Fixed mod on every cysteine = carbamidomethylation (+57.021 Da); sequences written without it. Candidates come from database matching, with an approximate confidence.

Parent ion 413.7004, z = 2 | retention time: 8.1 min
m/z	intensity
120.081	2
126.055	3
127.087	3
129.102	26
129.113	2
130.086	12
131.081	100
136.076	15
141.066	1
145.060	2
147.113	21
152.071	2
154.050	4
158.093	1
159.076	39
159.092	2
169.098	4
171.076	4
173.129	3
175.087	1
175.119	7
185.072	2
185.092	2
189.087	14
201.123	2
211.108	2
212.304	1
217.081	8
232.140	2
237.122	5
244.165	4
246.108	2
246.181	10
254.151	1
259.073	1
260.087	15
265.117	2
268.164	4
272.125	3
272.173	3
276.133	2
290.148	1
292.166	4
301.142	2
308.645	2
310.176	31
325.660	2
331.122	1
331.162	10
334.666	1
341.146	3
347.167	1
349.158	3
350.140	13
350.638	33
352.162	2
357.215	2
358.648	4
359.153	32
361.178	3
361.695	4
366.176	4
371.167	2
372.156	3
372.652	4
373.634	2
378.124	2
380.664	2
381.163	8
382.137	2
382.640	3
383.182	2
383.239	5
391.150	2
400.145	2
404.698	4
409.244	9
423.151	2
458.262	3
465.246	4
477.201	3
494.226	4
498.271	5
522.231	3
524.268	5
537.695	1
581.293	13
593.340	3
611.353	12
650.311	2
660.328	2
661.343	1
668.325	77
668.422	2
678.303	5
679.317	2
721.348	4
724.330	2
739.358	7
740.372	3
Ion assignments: y1 +K 147.113; y2 +Y 310.176; y3 +V 409.244; y4 +D 524.268; y5 +G 581.293; y6 +S 668.325; y6^2 334.666; y7 +A 739.358; b2 +SA 159.076; b3 +S 246.108; y1-H2O 129.102; y1-NH3 130.086; y2-H2O 292.166; y6-H2O 650.311; y6-H2O^2 325.660; y7-H2O 721.348; y7-H2O^2 361.178; b2-H2O 141.066; b5-H2O 400.145; a2 131.081; precursor-H2O^2 404.698; int. SG 145.060; int. SGD 260.087; int. GDV 272.125; int. ASGD 331.122; int. SGDV 359.153; imm. Y 136.076
Best match: SASGDVYK
How sure: secure
Other candidates: none
PTMs: none
Precursor mass error: -0.7 ppm
Matched intensity: 60%
Bond coverage: 7 of 7
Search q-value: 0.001
Neutral mass: 825.386 Da

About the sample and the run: The origin of the sample is Arabidopsis thaliana. Thylakoids from rosettes solubilised with digitonin, fractions pelleted by differential centrifugation; short SDS-PAGE, in-gel trypsin digestion; C18 nanoLC 60 min gradient, Q Exactive HF data-dependent MS/MS, iRT peptides spiked. Proteins were subjected to digestion with trypsin. Fragmented by HCD.